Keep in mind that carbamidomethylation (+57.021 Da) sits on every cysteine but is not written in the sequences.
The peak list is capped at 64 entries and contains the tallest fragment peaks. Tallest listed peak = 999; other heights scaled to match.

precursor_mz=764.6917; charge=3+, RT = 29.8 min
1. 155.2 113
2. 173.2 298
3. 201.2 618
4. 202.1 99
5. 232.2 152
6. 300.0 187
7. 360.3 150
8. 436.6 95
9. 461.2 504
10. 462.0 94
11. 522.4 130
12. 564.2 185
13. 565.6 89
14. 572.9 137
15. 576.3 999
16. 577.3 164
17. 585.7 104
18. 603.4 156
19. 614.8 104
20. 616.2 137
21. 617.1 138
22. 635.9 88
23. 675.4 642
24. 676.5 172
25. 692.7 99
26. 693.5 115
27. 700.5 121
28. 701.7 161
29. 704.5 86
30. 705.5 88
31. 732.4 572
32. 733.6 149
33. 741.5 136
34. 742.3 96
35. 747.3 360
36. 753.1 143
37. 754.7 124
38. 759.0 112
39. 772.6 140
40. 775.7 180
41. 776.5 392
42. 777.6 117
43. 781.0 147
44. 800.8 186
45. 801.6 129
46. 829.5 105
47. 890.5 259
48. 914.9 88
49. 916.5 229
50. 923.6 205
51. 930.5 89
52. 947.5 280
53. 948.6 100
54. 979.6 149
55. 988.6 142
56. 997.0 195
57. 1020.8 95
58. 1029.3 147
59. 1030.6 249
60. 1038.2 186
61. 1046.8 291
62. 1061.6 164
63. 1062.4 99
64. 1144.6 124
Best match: AEVFREPSNNSNGNTVDTQGR 99%
Modifications: none | Molecular formula: C92H146N32O37 | Calculated monoisotopic mass: 2291.0527 Da | Precursor mass error: +0.3 ppm | Matched intensity: 64% | Cleavages seen: 17 of 20 | Protein: SMP-30/gluconolactonase/LRE family protein (KEC54_03375, A0AAX3WJ76) | Protein's organism: Methylorubrum extorquens | Residues the ladder does not order: A1-E2, S8-N9, G20-R21
Annotated peaks:
173.2 a2
201.2 b2
232.2 y2
360.3 y3
461.2 y4
462.0 y4 isotope
572.9 b10^2+
576.3 y5
577.3 y5 isotope
603.4 b5
616.2 y17^3+ or b11^2+
675.4 y6
676.5 y6 isotope
704.5 a6
732.4 b6 or y14^2+
776.5 y7
777.6 y7 isotope
781.0 y15^2+
829.5 b7
890.5 y8
916.5 b8 or b17^2+
923.6 y17^2+
930.5 y9-NH3
947.5 y9
948.6 y9 isotope
997.0 y18^2+
1030.6 b9
1046.8 y19^2+
1061.6 y10
1062.4 y10 isotope
1144.6 b10

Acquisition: Sample source (organism): Methylorubrum extorquens PA1. The protein sample was treated with trypsin for digestion. Instrument = Orbitrap Fusion; fragmentation = HCD. Fragment m/z values are accurate only to about 0.5.